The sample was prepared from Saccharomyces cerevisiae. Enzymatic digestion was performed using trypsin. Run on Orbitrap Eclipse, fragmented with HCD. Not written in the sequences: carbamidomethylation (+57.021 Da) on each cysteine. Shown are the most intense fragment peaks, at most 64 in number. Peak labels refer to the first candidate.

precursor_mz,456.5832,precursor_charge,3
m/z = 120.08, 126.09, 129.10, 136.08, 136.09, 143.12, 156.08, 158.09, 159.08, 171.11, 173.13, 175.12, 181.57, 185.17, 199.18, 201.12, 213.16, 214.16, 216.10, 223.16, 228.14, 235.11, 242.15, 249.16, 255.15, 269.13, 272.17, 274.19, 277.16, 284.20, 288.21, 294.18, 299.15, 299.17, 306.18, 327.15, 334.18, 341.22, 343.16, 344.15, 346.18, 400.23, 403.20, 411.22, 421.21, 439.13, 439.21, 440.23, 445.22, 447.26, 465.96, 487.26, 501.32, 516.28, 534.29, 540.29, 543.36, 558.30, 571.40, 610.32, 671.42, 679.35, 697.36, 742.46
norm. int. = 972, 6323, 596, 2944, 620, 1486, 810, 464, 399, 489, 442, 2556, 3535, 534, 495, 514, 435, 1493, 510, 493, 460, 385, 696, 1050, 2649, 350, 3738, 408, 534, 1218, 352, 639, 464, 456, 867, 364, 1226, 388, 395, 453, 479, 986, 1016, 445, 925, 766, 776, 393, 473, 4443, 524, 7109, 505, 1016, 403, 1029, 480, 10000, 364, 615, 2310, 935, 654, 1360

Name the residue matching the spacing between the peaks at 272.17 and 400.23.
The interval measures 128.06 and matches glutamine (Q), residue mass 128.06.

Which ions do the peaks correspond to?
y5 = 558.30, y4 = 487.26, Imm-K(ac)-NH3 = 126.09, b3 = 447.26, y2 = 272.17, Imm-Y = 136.08, y2-NH3 = 255.15, y1 = 175.12, Imm-K(ac) = 143.12, internal K(ac)Y = 334.18, internal LK(ac) = 284.20, a2 = 249.16, y5-H2O = 540.29, internal K(ac)YS-H2O = 403.20, y3 = 400.23, b5-H2O = 679.35, internal K(ac)YS = 421.21, internal K(ac)Y-CO = 306.18, b5 = 697.36, b4 = 610.32, b2 = 277.16, internal SI = 201.12, internal SQ = 216.10, y1-NH3 = 158.09, internal SI-CO = 173.13, internal LK(ac)YS = 534.29, internal AS = 159.08

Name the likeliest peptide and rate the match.
  YLK(ac)YSIASQPR	firm, 98%

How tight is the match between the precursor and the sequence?
A theoretical m/z of 456.5821 puts the error at +2.4 ppm.

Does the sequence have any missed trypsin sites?
No missed sites.

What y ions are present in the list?
y1, y2, y3, y4 and y5.